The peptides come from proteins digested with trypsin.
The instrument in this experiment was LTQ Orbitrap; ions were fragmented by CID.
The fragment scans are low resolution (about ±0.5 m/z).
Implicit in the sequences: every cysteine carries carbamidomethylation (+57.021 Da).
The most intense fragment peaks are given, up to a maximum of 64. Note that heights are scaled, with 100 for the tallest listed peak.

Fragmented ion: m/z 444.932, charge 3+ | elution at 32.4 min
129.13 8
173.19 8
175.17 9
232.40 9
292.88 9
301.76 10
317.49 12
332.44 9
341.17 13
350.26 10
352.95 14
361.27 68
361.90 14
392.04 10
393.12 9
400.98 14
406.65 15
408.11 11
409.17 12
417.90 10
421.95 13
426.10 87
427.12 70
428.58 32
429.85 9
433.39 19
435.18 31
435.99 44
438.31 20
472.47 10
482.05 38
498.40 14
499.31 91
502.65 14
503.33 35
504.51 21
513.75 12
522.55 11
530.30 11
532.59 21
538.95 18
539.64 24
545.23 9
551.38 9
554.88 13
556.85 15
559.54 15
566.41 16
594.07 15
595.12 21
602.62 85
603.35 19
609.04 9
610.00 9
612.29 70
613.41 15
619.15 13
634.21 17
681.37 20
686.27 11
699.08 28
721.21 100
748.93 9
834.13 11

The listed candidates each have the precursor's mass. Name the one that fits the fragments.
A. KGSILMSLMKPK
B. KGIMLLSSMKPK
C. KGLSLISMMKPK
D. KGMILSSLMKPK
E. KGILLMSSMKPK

C, peptide KGLSLISMMKPK.

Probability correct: 99%
Marked peaks: b7(2+) at 350.26; y6(2+) at 361.27; y7(2+) at 417.90; b5 at 499.31; y4 at 503.33; b10(2+) at 545.23; y11(2+) at 602.62; b6 at 612.29; b6 13C at 613.41; y5 at 634.21; y6 at 721.21